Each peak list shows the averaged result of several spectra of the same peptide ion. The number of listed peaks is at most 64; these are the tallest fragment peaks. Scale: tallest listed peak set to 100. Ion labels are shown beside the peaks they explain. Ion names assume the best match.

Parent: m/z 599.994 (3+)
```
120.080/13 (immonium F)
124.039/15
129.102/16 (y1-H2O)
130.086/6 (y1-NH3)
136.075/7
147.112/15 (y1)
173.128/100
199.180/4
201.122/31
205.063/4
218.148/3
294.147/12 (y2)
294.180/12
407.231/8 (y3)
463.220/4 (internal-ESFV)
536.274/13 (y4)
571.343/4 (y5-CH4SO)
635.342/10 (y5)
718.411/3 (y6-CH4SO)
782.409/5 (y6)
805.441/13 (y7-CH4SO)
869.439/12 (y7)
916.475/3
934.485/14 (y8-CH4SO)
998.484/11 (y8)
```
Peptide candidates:
- ETKLKSLESFVELM[+15.9949]K (secure, 99%)
Formula: C80H136N18O26S; Intensity explained: 47%; Cleavages seen: 8 of 14; Protein match: Keratin, type II cytoskeletal 80 (KRT80, Q6KB66); Protein positions: 203-217

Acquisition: Organism(s): Homo sapiens. Fragmentation type: HCD.